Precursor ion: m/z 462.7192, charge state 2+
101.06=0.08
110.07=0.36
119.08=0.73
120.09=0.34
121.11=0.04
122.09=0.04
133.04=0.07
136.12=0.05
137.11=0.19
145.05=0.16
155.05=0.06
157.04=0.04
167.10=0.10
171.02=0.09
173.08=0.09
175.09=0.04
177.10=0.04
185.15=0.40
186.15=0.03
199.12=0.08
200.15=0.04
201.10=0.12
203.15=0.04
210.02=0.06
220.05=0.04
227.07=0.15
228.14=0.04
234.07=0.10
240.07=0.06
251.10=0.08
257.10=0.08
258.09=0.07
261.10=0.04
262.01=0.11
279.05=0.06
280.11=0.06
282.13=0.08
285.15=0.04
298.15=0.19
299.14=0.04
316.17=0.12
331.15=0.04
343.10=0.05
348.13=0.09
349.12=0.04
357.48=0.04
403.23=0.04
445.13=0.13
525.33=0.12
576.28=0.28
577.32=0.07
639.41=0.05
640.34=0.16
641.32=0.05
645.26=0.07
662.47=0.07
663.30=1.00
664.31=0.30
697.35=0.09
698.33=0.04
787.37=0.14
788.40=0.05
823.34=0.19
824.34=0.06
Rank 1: TC[Carbamidomethyl]SLFMR[Label:13C(6)15N(4)] [secure, 99%]
Modifications: carbamidomethylation on C2 and a heavy SILAC label on R7
Elemental formula: C32[13C]6H63N7[15N]4O11S2
Monoisotopic mass: 923.4233 Da
Intensity explained: 45%
Backbone bonds with an ion: 5 of 6
Observed mass: 923.424 Da
Order not shown by the fragments: L4-F5
Identified fragments: 185.15 y1+ | 316.17 y2+ | 576.28 y4+ | 663.30 y5+ | 823.34 y6+ | 262.01 b2+ | 349.12 b3+ | 167.10 y1-H2O+ | 298.15 y2-H2O+ | 645.26 y5-H2O+ | 331.15 b3-H2O+ | 234.07 a2+ | 445.13 y3-H2O+ or b4-NH3+ | 120.09 imm. F | 577.32 y4+ isotope | 664.31 y5+ isotope | 824.34 y6+ isotope

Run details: In terms of species, the sample is from Homo sapiens. Recorded on Orbitrap Fusion. Fragments were measured at unit resolution, so match them within 0.5 m/z.